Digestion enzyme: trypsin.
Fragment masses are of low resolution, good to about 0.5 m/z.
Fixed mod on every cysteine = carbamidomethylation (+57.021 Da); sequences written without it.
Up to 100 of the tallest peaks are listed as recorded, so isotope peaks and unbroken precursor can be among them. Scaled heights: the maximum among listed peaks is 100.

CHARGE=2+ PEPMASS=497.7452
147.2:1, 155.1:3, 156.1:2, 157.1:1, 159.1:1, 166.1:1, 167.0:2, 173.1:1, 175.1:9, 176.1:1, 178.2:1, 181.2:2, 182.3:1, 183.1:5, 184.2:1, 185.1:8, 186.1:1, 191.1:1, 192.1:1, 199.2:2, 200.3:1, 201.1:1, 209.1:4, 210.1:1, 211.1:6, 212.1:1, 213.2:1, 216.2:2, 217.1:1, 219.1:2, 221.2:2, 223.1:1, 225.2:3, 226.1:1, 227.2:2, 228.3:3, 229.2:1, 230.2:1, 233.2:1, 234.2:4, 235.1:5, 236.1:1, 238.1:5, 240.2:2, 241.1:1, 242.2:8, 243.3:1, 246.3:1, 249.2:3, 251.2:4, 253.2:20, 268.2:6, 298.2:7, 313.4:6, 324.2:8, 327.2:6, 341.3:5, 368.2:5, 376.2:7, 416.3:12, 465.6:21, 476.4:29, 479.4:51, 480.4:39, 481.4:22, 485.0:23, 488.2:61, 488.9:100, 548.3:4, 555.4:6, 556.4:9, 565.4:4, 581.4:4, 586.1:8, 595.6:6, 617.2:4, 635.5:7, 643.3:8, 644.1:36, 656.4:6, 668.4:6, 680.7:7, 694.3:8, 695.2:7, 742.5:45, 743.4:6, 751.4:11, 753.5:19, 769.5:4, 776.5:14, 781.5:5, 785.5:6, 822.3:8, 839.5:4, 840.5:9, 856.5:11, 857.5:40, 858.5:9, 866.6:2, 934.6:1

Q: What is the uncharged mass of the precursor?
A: 993.476 Da, found by subtracting 1.00728 from the m/z and multiplying the difference by 2.

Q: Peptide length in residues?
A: Residue count: 8.

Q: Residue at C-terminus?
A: Lysine, symbol K.

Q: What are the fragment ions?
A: y1 +K[+8.0142] at 155.1 | y3 +TA at 327.2 | y4^2+ +Q at 228.3 | y5 +T at 556.4 | y6 +W at 742.5 | y7 +D at 857.5 | b2 +HD at 253.2 | b5 +WTQ at 668.4 | b6 +T at 769.5 | b7 +A at 840.5 | y2-17 at 209.1 | y7-18 at 839.5 | b2-18 at 235.1 | b6-18 at 751.4 | b7-18 at 822.3 | a2 at 225.2 | prec-18^2+ at 488.9 | y6 isotope at 743.4 | y7 isotope at 858.5

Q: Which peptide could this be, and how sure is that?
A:
1) HDWTQTAK[+8.0142] (prob. 0.99)

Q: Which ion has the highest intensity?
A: m/z 488.9 represents prec-18^2+, namely the whole peptide after loss of water.

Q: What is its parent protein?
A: Uncharacterized protein (NWMN_1244, A0A0H3K8I0), residues 97 to 104.

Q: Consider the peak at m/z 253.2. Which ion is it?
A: It is b2 at m/z 253.2: the first 2 residues (HD), charge 1+.

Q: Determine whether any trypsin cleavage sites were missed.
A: Zero.